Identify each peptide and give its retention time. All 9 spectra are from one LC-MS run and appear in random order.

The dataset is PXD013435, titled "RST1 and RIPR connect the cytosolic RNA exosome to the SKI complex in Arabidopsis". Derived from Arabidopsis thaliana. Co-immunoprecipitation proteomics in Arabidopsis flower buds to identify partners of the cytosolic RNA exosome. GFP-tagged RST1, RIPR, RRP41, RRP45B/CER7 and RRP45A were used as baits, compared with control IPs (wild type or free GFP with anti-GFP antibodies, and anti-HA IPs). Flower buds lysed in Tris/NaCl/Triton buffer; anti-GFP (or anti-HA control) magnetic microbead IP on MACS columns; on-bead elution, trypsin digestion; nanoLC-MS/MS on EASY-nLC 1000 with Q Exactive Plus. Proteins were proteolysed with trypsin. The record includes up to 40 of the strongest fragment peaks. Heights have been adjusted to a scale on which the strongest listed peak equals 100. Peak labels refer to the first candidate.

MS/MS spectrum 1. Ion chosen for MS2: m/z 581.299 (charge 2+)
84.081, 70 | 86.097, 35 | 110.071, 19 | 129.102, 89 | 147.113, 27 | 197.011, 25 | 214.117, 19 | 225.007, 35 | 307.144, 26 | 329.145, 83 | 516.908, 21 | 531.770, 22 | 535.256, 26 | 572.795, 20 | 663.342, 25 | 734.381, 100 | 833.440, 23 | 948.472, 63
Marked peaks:
mz,ion
734.381,y6
129.102,y1-18
329.145,b3
84.081,immonium K-17
948.472,y8
86.097,immonium L/I
147.113,y1
535.256,y4
307.144,y2
663.342,y5
833.440,y7
531.770,y9(2+)
572.795,parent-17(2+)
214.117,b2
Best hit: VNDVAKDIC[Carbamidomethyl]K (99%)
RT (min): 41.3

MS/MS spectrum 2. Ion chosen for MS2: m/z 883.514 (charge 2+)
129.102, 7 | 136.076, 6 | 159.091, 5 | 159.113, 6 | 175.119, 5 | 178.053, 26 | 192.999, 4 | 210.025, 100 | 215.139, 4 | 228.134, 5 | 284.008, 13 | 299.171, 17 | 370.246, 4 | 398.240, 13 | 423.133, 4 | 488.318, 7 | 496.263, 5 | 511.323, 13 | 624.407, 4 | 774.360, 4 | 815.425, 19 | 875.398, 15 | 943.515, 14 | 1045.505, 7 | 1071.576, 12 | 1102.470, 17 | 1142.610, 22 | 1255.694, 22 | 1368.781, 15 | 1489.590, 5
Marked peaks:
mz,ion
1142.610,y10
1255.694,y11
815.425,y7
299.171,b4
1368.781,y12
943.515,y8
398.240,b5
511.323,b6
1071.576,y9
129.102,a2
488.318,y4
175.119,y1
228.134,b3
370.246,a5
624.407,b7
Best hit: GVAAVILAQKPDDLLSR (99%)
RT (min): 116.7

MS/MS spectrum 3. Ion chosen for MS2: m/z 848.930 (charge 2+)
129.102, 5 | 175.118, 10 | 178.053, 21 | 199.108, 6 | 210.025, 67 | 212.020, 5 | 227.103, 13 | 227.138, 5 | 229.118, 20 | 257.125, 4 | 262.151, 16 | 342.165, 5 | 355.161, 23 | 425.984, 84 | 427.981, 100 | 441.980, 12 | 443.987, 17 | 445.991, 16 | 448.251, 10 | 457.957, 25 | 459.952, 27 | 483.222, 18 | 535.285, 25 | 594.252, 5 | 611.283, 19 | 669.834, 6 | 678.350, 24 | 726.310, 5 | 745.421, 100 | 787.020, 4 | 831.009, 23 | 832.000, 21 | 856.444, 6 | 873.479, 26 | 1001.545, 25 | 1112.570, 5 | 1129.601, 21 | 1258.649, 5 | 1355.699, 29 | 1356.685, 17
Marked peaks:
mz,ion
745.421,y7
1355.699,y12
873.479,y8
535.285,y5
1001.545,y9
678.350,y12(2+)
355.161,int. PEQ
1129.601,y10
483.222,int. PEQQ
262.151,y2
175.118,y1
448.251,y4
669.834,y12-17(2+)
856.444,y8-17
1112.570,y10-17
1258.649,y11
342.165,b3
227.138,b2
Best hit: [Acetyl]-ALDPEQQQPISSVSR (99%)
RT (min): 99.7

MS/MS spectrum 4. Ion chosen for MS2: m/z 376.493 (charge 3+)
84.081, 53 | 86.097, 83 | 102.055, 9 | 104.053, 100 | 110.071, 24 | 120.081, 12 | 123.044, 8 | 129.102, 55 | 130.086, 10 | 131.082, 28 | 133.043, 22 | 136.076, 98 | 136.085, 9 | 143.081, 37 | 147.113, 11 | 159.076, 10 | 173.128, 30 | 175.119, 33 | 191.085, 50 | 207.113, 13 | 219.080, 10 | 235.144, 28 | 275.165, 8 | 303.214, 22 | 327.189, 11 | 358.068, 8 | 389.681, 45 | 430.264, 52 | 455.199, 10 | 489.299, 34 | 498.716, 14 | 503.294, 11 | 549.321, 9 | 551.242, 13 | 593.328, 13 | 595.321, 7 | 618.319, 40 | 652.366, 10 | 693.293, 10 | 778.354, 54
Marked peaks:
mz,ion
104.053,immonium M
778.354,y6
84.081,immonium K-17
191.085,a2
389.681,y6(2+)
618.319,y5
175.119,y1
133.043,immonium C(cam)
303.214,y2
498.716,y8(2+)
503.294,y4
455.199,y7(2+)
219.080,b2
102.055,immonium E
Best hit: MSMC[Carbamidomethyl]DAEKR (99%)
RT (min): 35.7

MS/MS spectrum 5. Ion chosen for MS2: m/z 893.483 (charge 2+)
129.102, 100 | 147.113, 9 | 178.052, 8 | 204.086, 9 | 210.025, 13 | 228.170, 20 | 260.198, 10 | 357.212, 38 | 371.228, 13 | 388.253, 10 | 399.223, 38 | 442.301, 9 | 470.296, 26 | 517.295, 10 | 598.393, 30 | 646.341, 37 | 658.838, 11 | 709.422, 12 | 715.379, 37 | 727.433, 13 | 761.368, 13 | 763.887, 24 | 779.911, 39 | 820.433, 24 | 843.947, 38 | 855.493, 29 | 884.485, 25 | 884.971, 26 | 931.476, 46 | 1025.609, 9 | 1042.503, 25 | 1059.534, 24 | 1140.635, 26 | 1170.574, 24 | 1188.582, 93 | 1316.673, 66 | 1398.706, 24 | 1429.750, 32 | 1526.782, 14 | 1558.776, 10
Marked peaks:
mz,ion
129.102,y1-18
1188.582,y10
1316.673,y11
931.476,y8
779.911,y13(2+)
843.947,y14(2+)
357.212,b3
646.341,y5
715.379,y12(2+)
1429.750,y12
598.393,b5
855.493,b7
884.971,parent-17(2+)
1140.635,b10
470.296,b4
884.485,parent-18(2+)
1042.503,y9-17
1059.534,y9
1170.574,y10-18
820.433,b14(2+)
763.887,b13(2+)
1398.706,b12
228.170,b2
1526.782,b13
761.368,y6
371.228,y3-17
727.433,b6
709.422,b6-18
658.838,y11(2+)
1558.776,y13
260.198,y2
388.253,y3
517.295,y4
1025.609,b9
442.301,a4
147.113,y1
Best hit: VKELKEQGLDEEQLK (99%)
RT (min): 61.9

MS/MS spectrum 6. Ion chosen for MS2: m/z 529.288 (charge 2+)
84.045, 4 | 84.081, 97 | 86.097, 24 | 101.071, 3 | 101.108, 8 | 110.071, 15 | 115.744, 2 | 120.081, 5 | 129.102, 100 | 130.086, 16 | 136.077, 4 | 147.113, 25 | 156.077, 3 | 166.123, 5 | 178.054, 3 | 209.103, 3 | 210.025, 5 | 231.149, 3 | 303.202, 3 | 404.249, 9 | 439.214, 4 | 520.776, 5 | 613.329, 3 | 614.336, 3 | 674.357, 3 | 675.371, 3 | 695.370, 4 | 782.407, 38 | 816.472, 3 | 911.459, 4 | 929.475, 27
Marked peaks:
mz,ion
129.102,y1-18
84.081,immonium K-17
782.407,y7
929.475,y8
147.113,y1
130.086,y1-17
404.249,y4
101.108,a1
520.776,parent-17(2+)
120.081,immonium F
695.370,y6
136.077,immonium Y
911.459,b8
84.045,immonium Q-17
101.071,immonium Q
303.202,y3
Best hit: KFSYQTGVK (99%)
RT (min): 43.1

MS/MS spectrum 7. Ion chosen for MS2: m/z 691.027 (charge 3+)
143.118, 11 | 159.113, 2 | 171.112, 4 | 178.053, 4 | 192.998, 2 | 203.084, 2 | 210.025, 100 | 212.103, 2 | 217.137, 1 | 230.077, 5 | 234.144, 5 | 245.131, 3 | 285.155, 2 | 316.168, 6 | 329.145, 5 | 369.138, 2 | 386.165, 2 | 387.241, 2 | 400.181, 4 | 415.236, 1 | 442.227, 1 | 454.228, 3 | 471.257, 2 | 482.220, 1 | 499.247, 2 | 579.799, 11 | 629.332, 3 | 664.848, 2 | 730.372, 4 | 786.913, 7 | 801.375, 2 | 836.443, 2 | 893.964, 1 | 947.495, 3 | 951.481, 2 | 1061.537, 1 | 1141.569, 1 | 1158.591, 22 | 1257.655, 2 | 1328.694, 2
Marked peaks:
mz,ion
1158.591,y10
579.799,y10(2+)
143.118,a2
786.913,y14(2+)
316.168,int. LMA
329.145,int. NDV
234.144,y2
730.372,y13(2+)
400.181,b4
171.112,b2
947.495,y8
629.332,y11(2+)
664.848,y12(2+)
285.155,b3
1328.694,y12
499.247,b5
471.257,a5
836.443,y15(2+)
1257.655,y11
415.236,int. VLMA
442.227,int. INDV
1141.569,y10-17
893.964,y16(2+)
1061.537,y9
482.220,b5-17
Best hit: GINDVLMAVPNPMRDTISK (99%)
RT (min): 131.9

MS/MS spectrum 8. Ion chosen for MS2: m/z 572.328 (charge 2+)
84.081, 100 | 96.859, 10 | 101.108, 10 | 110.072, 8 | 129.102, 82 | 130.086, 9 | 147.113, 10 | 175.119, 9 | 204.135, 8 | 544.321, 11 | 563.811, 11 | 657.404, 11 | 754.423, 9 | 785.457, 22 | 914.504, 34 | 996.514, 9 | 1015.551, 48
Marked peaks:
mz,ion
84.081,immonium K-17
1015.551,y8
914.504,y7
785.457,y6
563.811,parent-17(2+)
544.321,y4
657.404,y5
101.108,a1
175.119,y1
Best hit: KTEQLQQIR (99%)
RT (min): 34.8

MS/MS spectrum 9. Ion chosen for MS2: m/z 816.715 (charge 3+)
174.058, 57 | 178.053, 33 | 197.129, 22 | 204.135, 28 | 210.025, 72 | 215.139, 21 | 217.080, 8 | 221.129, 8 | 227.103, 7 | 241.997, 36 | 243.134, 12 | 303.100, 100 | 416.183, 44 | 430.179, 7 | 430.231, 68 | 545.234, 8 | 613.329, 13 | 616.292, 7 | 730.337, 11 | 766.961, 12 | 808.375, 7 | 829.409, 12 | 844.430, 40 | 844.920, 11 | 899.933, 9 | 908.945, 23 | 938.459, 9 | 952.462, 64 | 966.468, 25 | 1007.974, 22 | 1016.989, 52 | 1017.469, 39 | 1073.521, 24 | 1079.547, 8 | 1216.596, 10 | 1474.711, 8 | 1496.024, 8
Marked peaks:
mz,ion
303.100,b2
430.231,y4
952.462,y17(2+)
174.058,b1
1016.989,y18(2+)
416.183,b3
844.430,y15(2+)
204.135,y2
966.468,y9
1073.521,y19(2+)
908.945,y16(2+)
1007.974,y18-18(2+)
215.139,int. EL-28
243.134,int. EL
829.409,y8
730.337,y7
1216.596,y11
899.933,y16-18(2+)
545.234,b4
1079.547,y10
227.103,int. EP
616.292,y6
Best hit: [Acetyl]-MELESETQELHLHVNGEPEGK (99%)
RT (min): 115.1